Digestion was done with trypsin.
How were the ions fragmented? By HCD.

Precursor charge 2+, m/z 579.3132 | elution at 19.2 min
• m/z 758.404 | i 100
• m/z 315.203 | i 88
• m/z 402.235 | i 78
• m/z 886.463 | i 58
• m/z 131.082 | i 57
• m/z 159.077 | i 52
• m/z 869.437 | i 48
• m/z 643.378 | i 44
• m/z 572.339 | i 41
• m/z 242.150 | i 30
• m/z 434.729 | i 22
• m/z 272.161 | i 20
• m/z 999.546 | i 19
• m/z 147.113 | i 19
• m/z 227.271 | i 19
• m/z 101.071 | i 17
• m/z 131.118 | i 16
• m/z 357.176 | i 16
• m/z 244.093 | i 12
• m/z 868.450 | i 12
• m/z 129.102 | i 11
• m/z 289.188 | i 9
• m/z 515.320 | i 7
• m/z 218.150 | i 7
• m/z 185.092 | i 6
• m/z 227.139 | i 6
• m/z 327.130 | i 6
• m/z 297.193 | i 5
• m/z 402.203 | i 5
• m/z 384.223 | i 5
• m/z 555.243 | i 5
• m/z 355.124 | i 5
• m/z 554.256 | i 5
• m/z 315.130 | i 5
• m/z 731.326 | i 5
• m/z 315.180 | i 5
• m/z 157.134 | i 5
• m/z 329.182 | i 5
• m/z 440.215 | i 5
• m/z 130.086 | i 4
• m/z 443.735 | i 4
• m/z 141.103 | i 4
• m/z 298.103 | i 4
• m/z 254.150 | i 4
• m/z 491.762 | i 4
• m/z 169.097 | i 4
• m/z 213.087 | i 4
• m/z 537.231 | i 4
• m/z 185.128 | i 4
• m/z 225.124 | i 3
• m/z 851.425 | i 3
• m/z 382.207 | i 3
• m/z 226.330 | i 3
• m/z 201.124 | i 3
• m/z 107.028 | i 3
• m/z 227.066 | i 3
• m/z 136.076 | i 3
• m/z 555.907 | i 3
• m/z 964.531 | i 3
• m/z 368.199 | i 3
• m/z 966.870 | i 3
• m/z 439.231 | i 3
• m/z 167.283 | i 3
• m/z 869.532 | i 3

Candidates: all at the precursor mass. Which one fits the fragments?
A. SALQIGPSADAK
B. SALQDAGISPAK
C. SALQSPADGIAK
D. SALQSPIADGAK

B
The counts of b and y ions that match are 8 for A, 13 for B, 8 for C and 8 for D.

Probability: 99%
Peaks accounted for: y1 +K 147.113 | y2 +A 218.150 | y3 +P 315.203 | y4 +S 402.235 | y5 +I 515.320 | y6 +G 572.339 | y7 +A 643.378 | y8 +D 758.404 | y9 +Q 886.463 | y9 2+ 443.735 | y10 +L 999.546 | b2 +SA 159.077 | b3 +L 272.161 | y1-H2O 129.102 | y1-NH3 130.086 | y2-NH3 201.124 | y3-H2O 297.193 | y4-H2O 384.223 | y9-H2O 868.450 | y9-NH3 869.437 | y9-H2O 2+ 434.729 | y10-NH3 2+ 491.762 | b3-H2O 254.150 | b4-H2O 382.207 | a2 131.082 | PA-CO internal 141.103 | AL-CO internal 157.134 | PA internal 169.097 | SP internal 185.092 | AL internal 185.128 | LQ internal 242.150 | QD internal 244.093 | QDA internal 315.130 | AGIS internal 329.182 | LQD internal 357.176 | immonium Q 101.071